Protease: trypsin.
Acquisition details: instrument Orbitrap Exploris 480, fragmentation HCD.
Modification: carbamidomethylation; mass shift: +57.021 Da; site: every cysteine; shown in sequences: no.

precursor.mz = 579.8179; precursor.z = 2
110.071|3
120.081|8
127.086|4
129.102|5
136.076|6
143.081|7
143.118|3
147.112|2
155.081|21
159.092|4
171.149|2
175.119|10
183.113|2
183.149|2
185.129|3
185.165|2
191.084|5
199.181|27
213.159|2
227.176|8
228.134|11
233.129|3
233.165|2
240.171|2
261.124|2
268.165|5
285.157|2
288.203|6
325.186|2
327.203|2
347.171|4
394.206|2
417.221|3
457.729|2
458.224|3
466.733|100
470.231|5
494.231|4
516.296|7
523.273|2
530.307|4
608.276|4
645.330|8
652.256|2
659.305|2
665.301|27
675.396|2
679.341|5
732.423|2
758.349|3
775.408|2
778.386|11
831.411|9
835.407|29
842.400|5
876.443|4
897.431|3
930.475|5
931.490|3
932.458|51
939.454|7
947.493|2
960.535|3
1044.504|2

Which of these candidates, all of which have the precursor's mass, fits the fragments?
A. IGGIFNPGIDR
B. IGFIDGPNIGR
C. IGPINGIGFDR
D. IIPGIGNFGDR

Answer: D, IIPGIGNFGDR. b and y ions matched in the spectrum: 4 for A, 2 for B, 5 for C and 11 for D.

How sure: very strong
Peak labels: 120.081: F immonium | 127.086: internal PG-CO | 155.081: internal PG | 175.119: y1 | 199.181: a2 | 227.176: b2 | 268.165: internal IPG | 285.157: internal IGN | 325.186: internal PGIG | 347.171: y3 | 457.729: y9-H2O++ | 458.224: y9-NH3++ | 466.733: y9++ | 494.231: y4 | 523.273: y10++ | 608.276: y5 | 665.301: y6 | 778.386: y7 | 835.407: y8 | 932.458: y9
Probable second peptide in the scan: LNVWDIGGQR/2 at m/z 579.31, with 228.134: b2 | 327.203: b3 | 417.221: y4 | 530.307: y5 | 645.330: y6 | 831.411: y7 | 930.475: y8